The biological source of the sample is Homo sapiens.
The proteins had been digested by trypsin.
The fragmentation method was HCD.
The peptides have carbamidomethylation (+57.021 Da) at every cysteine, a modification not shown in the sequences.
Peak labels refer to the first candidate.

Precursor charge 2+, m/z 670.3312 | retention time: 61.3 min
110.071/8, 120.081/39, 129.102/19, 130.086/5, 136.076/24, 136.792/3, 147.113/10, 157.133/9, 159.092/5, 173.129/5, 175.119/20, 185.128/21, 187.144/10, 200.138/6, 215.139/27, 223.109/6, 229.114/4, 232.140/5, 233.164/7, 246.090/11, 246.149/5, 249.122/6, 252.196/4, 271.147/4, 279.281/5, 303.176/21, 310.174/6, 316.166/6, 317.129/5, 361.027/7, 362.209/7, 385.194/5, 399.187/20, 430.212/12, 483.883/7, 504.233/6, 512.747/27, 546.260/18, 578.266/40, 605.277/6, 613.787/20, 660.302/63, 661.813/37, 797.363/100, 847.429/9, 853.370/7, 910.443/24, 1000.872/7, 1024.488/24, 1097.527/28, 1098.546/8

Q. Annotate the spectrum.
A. 110.071 = imm. H, 157.133 = a2, 175.119 = y1, 185.128 = b2, 232.140 = y2, 246.090 = MN internal, 303.176 = y3, 316.166 = b3, 399.187 = y7²⁺, 430.212 = b4, 504.233 = y9-NH3²⁺, 512.747 = y9²⁺, 546.260 = y5, 578.266 = y10²⁺, 660.302 = y6, 661.813 = precursor-NH3²⁺, 797.363 = y7, 910.443 = y8, 1024.488 = y9

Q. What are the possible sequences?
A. {"ALMNLHNNEAGR": "99%"}

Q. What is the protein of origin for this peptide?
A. Protein Wnt-4 (WNT4, P56705), residues 184 to 195.

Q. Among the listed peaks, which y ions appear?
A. y1, y2, y3, y5, y6, y7, y8, y9 and y10.

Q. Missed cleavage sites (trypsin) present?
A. None were missed.